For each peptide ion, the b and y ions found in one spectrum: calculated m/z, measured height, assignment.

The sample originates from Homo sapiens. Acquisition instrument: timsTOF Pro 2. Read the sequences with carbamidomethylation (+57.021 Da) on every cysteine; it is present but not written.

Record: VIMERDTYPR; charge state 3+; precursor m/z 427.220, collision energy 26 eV
{534.251, 100.0} <y8++>
{536.283, 75.6} <y4+>
{590.793, 73.0} <y9++>
{468.730, 52.0} <y7++>
{404.209, 30.9} <y6++>
{435.235, 25.0} <y3+>
{651.310, 22.4} <y5+>
{629.344, 17.1} <b5+>
{504.745, 16.4} <b8++>
{744.371, 7.2} <b6+>
{272.172, 6.6} <y2+>

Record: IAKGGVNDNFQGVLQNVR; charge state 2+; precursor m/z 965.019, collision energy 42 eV
{427.266, 100.0} <b5+>
{516.289, 74.7} <y4+>
{728.441, 74.7} <y6+>
{1174.633, 69.9} <y10+>
{1201.596, 69.9} <b12+>
{869.448, 67.5} <b9+>
{526.335, 65.0} <b6+>
{785.463, 60.3} <y7+>
{1403.703, 55.4} <y12+>
{629.373, 50.6} <y5+>
{1413.749, 37.4} <b14+>
{755.405, 32.5} <b8+>
{1144.575, 30.1} <b11+>
{1289.660, 30.1} <y11+>
{1616.814, 27.7} <y15+>
{1502.771, 25.3} <y13+>
{1060.590, 14.5} <y9+>
{388.230, 13.3} <y3+>
{1300.664, 12.0} <b13+>
{1559.792, 12.0} <y14+>

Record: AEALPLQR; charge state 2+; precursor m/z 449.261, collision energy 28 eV
{513.314, 100.0} <y4+>
{697.436, 40.9} <y6+>
{626.398, 30.3} <y5+>
{201.087, 20.8} <b2+>
{416.262, 18.6} <y3+>
{303.178, 16.1} <y2+>
{826.478, 8.4} <y7+>
{272.124, 3.6} <b3+>

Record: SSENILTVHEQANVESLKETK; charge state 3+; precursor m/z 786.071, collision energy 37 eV
{913.486, 100.0} <y16++>
{505.298, 71.1} <y4+>
{1027.050, 66.0} <y18++>
{705.414, 52.6} <y6+>
{688.357, 51.6} <y12++>
{304.114, 47.4} <b3+>
{418.157, 41.2} <b4+>
{756.886, 37.1} <y13++>
{856.944, 29.9} <y15++>
{1118.605, 28.9} <y10+>
{745.373, 27.8} <b7+>
{1091.571, 27.8} <y19++>
{761.878, 24.7} <b14++>
{618.382, 23.7} <y5+>
{1047.568, 23.7} <y9+>
{559.806, 22.7} <y10++>
{531.241, 11.3} <b5+>
{834.457, 11.3} <y7+>
{970.028, 11.3} <y17++>
{555.775, 10.3} <b10++>
{933.525, 10.3} <y8+>
{1512.765, 10.3} <y13+>

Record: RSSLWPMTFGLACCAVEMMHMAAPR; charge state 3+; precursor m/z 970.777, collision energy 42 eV
{638.829, 100.0} <b11++>
{582.287, 98.4} <b10++>
{682.345, 88.7} <y6+>
{858.429, 75.8} <b7+>
{1183.522, 75.8} <b20++>
{472.717, 70.9} <y8++>
{869.897, 70.9} <b15++>
{343.209, 69.3} <y3+>
{414.246, 69.3} <y4+>
{902.893, 69.3} <y16++>
{1073.469, 62.9} <y9+>
{813.386, 54.8} <y7+>
{341.676, 45.2} <y6++>
{630.336, 41.9} <b5+>
{1249.042, 41.9} <b21++>
{622.291, 40.3} <y11++>
{727.389, 40.3} <b6+>
{1172.537, 37.1} <y10+>
{1106.545, 35.5} <b9+>
{545.286, 33.9} <y5+>
{983.952, 32.3} <b17++>
{817.840, 21.0} <y14++>
{1667.749, 21.0} <b14+>
{444.257, 19.4} <b4+>
{674.348, 17.7} <b12++>
{944.426, 17.7} <y8+>
{1243.574, 17.7} <y11+>
{1347.688, 17.7} <b12+>
{586.772, 16.1} <y10++>
{702.306, 16.1} <y12++>
{1163.567, 16.1} <b10+>
{1276.651, 16.1} <b11+>

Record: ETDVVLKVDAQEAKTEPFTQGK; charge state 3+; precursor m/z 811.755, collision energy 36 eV
{553.796, 100.0} <y10++>
{677.362, 53.5} <y6+>
{785.440, 49.5} <b7+>
{995.036, 49.5} <y18++>
{682.346, 41.4} <y12++>
{888.960, 31.3} <y16++>
{618.317, 30.3} <y11++>
{717.865, 27.3} <y13++>
{878.952, 27.3} <b16++>
{907.452, 23.2} <y8+>
{445.193, 12.1} <b4+>
{1152.608, 11.1} <y21++>

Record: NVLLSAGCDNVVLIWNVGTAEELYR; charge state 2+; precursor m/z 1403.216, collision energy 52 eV
{1151.569, 100.0} <y10+>
{1654.862, 77.5} <b15+>
{338.182, 57.1} <y2+>
{709.352, 46.9} <y5+>
{1355.699, 44.9} <b13+>
{1143.546, 24.5} <b11+>
{1242.615, 22.4} <b12+>
{1337.648, 20.4} <y11+>

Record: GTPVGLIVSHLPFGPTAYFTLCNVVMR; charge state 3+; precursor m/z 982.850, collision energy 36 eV
{1321.196, 100.0} <b25++>
{1139.570, 93.2} <y9+>
{651.820, 90.9} <y10++>
{1296.677, 88.6} <y23++>
{904.491, 84.1} <b18++>
{1074.631, 50.0} <b11+>
{306.159, 47.7} <y2+>
{891.454, 47.7} <y7+>
{1155.082, 45.5} <y20++>
{1062.032, 27.3} <y18++>
{638.387, 25.0} <b7+>
{978.025, 25.0} <b19++>
{1386.716, 25.0} <b26++>
{778.370, 22.7} <y6+>

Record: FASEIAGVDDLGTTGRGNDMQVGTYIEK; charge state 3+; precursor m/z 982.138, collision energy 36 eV
{1199.071, 100.0} <y23++>
{1363.651, 84.3} <y26++>
{619.309, 77.1} <b6+>
{1085.508, 66.3} <y20++>
{276.155, 61.4} <y2+>
{881.424, 59.0} <b18++>
{1399.651, 57.8} <b27++>
{1163.553, 54.2} <y22++>
{676.330, 49.4} <b7+>
{1255.613, 49.4} <y24++>
{1320.135, 49.4} <y25++>
{937.499, 47.0} <y8+>
{548.271, 28.9} <b5+>
{1005.452, 15.7} <b10+>
{435.187, 12.0} <b4+>
{1118.021, 12.0} <b22++>

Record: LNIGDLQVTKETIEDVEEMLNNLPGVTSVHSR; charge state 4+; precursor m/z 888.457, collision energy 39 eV
{891.944, 100.0} <y16++>
{656.859, 89.8} <b12++>
{1136.075, 89.8} <b20++>
{1250.118, 84.8} <b22++>
{697.381, 78.0} <y13++>
{513.267, 76.3} <b5+>
{939.501, 72.9} <y9+>
{1120.055, 69.5} <y20++>
{1312.711, 61.0} <b12+>
{1193.096, 54.2} <b21++>
{626.351, 49.1} <b6+>
{470.254, 45.8} <y9++>
{1306.660, 44.1} <b23++>
{827.422, 40.7} <y15++>
{686.358, 39.0} <y6+>
{1280.671, 39.0} <y12+>
{998.991, 37.3} <y18++>
{842.448, 35.6} <y8+>
{228.134, 33.9} <b2+>
{884.970, 18.6} <b16++>
{941.478, 18.6} <y17++>
{1052.585, 18.6} <y10+>
{754.409, 16.9} <b7+>
{1393.755, 16.9} <y13+>

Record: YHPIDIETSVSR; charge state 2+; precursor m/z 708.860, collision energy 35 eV
{301.130, 100.0} <b2+>
{549.299, 64.3} <y5+>
{906.453, 41.4} <y8+>
{511.266, 38.6} <b4+>
{1116.589, 35.7} <y10+>
{678.342, 15.7} <y6+>
{448.251, 14.3} <y4+>
{791.426, 14.3} <y7+>

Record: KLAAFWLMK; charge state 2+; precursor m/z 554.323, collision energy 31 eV
{391.237, 100.0} <y3+>
{795.422, 85.2} <y6+>
{278.153, 81.5} <y2+>
{577.317, 81.5} <y4+>
{724.385, 44.4} <y5+>
{830.492, 40.7} <b7+>
{242.186, 20.4} <b2+>
{531.329, 18.5} <b5+>
{866.459, 18.5} <y7+>
{979.543, 18.5} <y8+>

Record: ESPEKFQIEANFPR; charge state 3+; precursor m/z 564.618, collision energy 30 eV
{604.320, 100.0} <y5+>
{733.363, 87.0} <y6+>
{533.283, 53.0} <y4+>
{738.386, 53.0} <y12++>
{759.367, 49.0} <b13++>
{314.135, 48.0} <b3+>
{1121.574, 47.0} <y9+>
{846.447, 41.0} <y7+>
{974.505, 36.0} <y8+>
{419.240, 30.0} <y3+>
{689.859, 11.0} <y11++>

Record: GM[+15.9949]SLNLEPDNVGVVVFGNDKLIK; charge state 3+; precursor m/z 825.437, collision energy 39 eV
{292.096, 100.0} <b3+>
{857.480, 87.3} <y16++>
{405.180, 79.8} <b4+>
{566.840, 69.1} <y10++>
{1033.604, 59.6} <y9+>
{260.197, 58.5} <y2+>
{787.467, 56.4} <y7+>
{1135.623, 55.3} <y21++>
{501.376, 44.7} <y4+>
{934.536, 42.6} <y8+>
{922.002, 40.4} <y17++>
{632.307, 38.3} <b6+>
{519.223, 28.7} <b5+>
{761.350, 26.6} <b7+>
{978.544, 26.6} <y18++>
{1501.874, 26.6} <y14+>
{517.306, 23.4} <y9++>
{694.419, 22.3} <y13++>
{1342.631, 22.3} <b13+>
{1288.762, 21.3} <y12+>
{1035.565, 17.0} <y19++>
{1243.562, 16.0} <b12+>
{1132.672, 13.8} <y10+>
{730.446, 10.6} <y6+>
{1092.107, 10.6} <y20++>
{1231.741, 10.6} <y11+>